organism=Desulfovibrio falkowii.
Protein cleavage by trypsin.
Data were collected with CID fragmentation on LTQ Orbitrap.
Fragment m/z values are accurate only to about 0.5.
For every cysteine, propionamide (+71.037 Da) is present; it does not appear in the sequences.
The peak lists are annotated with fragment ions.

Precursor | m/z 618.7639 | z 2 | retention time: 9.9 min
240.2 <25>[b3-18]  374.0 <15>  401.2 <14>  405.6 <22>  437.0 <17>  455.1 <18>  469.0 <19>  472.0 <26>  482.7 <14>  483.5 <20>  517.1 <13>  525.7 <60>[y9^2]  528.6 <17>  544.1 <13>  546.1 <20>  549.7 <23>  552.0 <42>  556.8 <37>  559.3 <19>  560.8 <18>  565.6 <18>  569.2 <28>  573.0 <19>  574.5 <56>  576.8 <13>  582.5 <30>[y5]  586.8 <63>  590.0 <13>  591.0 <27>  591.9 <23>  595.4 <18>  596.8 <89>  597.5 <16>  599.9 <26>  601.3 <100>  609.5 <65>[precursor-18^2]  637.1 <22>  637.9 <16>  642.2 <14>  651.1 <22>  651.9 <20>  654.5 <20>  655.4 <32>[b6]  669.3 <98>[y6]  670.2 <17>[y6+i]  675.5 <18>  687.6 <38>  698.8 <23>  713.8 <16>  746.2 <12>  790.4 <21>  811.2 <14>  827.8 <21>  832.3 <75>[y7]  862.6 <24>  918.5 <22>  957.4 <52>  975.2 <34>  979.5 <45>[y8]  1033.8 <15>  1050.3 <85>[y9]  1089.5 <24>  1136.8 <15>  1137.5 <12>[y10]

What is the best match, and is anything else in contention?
{"VSAM[Oxidation]YSSSSCK": "almost certain"}

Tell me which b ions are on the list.
b6.

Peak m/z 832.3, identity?
m/z 832.3: y7, the last 7 residues (YSSSSCK), charge 1+.